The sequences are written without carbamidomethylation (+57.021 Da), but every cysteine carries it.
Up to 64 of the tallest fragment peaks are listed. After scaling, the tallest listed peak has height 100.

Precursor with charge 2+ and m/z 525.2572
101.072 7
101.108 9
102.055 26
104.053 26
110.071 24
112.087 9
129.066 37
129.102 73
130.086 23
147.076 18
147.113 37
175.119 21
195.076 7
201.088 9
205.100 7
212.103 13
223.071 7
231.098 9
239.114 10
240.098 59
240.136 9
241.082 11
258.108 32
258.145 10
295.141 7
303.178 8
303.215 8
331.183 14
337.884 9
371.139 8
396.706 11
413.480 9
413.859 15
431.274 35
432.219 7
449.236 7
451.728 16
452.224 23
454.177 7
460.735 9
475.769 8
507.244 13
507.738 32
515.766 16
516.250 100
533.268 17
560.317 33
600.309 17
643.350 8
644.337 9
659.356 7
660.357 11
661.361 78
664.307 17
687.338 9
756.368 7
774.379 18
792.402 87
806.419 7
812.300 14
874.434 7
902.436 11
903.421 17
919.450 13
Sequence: EQMTEQRK - 99%
Mods: none | Molecular formula: C41H72N14O16S | Monoisotopic mass: 1048.4971 Da | Explained intensity: 61% | Backbone bonds with an ion: 7 of 7 | Residues whose order the peaks leave open: none
What each peak is: 101.072 Imm-Q; 101.108 Imm-K; 102.055 a1; 104.053 Imm-M; 112.087 Imm-R-NH3; 129.102 y1-H2O; 130.086 y1-NH3; 147.113 y1; 231.098 int(TE); 240.098 b2-H2O; 241.082 b2-NH3; 258.108 b2; 303.215 y2; 331.183 y5²⁺; 371.139 b3-H2O; 396.706 y6²⁺; 431.274 y3; 451.728 y7-H2O²⁺; 452.224 y7-NH3²⁺; 460.735 y7²⁺; 516.250 prec-H2O²⁺; 560.317 y4; 643.350 y5-H2O; 644.337 y5-NH3; 661.361 y5; 792.402 y6

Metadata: The specimen is from Homo sapiens. The sample: material: cell line; strain: SNU119. Protease for the digest: trypsin. Fragmentation was carried out by HCD.